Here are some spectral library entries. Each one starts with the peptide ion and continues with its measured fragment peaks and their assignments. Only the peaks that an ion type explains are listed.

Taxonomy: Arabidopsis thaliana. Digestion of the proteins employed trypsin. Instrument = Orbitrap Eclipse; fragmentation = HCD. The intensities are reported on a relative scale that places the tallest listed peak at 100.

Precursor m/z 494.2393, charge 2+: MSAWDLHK
84.081:8 = imm(K-NH3)
86.096:75 = imm(L/I)
104.052:100 = imm(M)
110.071:30 = imm(H)
129.102:10 = y1-H2O
130.086:6 = y1-NH3
131.081:10 = int. SA-CO
141.066:12 = int. SA-H2O
147.112:10 = y1
159.077:7 = int. SA
159.091:14 = imm(W)
191.084:38 = a2
201.069:18 = b2-H2O
219.079:27 = b2
251.150:12 = int. LH
266.161:21 = y2-H2O
272.106:16 = b3-H2O
284.172:35 = y2
366.177:7 = int. DLH
373.151:7 = int. AWD
397.256:21 = y3
512.280:17 = y4
698.361:26 = y5
769.397:36 = y6
856.429:52 = y7
Estimated probability: 99%

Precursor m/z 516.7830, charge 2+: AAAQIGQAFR
86.096:34 = imm(L/I)
115.086:29 = a2
143.081:46 = b2
175.119:33 = y1
200.102:30 = int. AQ
214.119:17 = b3
342.177:25 = b4
393.224:13 = y3
455.257:10 = b5
578.305:100 = y5
691.386:80 = y6
819.440:31 = y7
890.483:23 = y8
Estimated probability: 99%

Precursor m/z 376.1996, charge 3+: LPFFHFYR
86.097:100 = imm(L/I)
110.072:40 = imm(H)
120.082:67 = imm(F)
136.077:7 = imm(Y)
175.121:32 = y1
217.136:68 = int. PF-CO
245.131:38 = int. PF
257.142:17 = int. FH-CO
285.138:37 = int. FH
311.663:79 = y4++
338.187:20 = y2
385.199:17 = y5++
432.208:26 = int. FFH
458.730:13 = y6++
485.257:57 = y3
605.289:9 = y4-NH3
622.318:69 = y4
769.388:64 = y5
916.458:33 = y6
Estimated probability: 99%